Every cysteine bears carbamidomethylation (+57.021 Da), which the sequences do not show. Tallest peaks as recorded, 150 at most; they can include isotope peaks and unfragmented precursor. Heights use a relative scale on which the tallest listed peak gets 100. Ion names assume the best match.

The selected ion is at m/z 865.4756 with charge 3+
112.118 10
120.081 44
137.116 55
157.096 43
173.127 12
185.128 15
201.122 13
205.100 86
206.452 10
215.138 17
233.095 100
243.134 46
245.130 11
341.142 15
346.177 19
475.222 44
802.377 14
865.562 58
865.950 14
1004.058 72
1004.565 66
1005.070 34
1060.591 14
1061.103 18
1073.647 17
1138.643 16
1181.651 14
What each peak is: 1073.65 (y9) | 1004.06 (y17^2) | 1060.59 (y18^2) | 1181.65 (y20^2) | 233.10 (b2) | 346.18 (b3) | 475.22 (b4) | 137.12 (y1-H2O) | 205.10 (a2) | 185.13 (int. AL) | 215.14 (int. LE-CO) | 243.13 (int. LE) | 245.13 (int. ML) | 341.14 (int. PDQ) | 1004.57 (y17^2+i) | 1005.07 (y17^2+2i)
Proposed peptide: TMLELPDQTK[Label:13C(6)15N(2)]ENLVEALQELK[Label:13C(6)15N(2)]K[Label:13C(6)15N(2)] (60%)

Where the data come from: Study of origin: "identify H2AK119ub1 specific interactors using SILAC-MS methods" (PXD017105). Species of origin: Homo sapiens. The sample: strain: HEK293T; material: nuclear extract pull-down; extract: mononucleosome pull-down, in-gel digest; bait: H2AK119ub1 mononucleosome and unmodified H2A mononucleosome mixed. The proteins underwent trypsin digestion. MS/MS on Q Exactive, fragmentation by HCD.